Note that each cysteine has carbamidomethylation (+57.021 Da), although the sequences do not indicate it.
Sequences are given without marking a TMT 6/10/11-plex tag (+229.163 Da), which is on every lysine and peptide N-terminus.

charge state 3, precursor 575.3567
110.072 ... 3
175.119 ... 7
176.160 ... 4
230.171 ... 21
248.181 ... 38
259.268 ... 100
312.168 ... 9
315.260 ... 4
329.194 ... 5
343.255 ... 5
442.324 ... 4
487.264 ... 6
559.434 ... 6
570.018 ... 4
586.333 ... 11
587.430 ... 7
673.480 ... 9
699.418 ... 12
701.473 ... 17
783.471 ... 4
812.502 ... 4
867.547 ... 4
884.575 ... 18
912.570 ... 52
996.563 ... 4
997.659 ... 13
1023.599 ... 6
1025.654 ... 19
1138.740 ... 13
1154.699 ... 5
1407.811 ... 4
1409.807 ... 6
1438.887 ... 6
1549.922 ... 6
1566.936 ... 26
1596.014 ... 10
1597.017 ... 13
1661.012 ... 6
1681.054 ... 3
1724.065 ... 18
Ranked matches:
1) KNPNIIVGTPGR, probability 99%
Modifications: only the fixed ones
Monoisotopic mass: 1723.0510 Da
Mass error: -1.6 ppm
Explained intensity: 49%
Bond coverage: 8 of 11
Species: Bacillus subtilis
Neutral mass: 1723.048 Da
Assignments: 175.12 y1 | 230.17 tag ion | 312.17 y3-NH3 | 329.19 y3 | 487.26 y5 | 559.43 a1 | 586.33 y6 | 587.43 b1 | 673.48 a2 | 699.42 y7 | 701.47 b2 | 812.50 y8 | 884.58 a4 | 912.57 b4 | 997.66 a5 | 1023.60 y10 | 1025.65 b5 | 1138.74 b6 | 1724.07 prec

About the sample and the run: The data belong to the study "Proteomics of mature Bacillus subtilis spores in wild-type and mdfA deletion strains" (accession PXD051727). Taxon: Bacillus subtilis PY79. Conditions of this sample: strain: PY79; material: mature spores; extract: high pH reversed-phase peptide fraction; fraction: 8. The digestion used trypsin. MS/MS acquired on Orbitrap Fusion.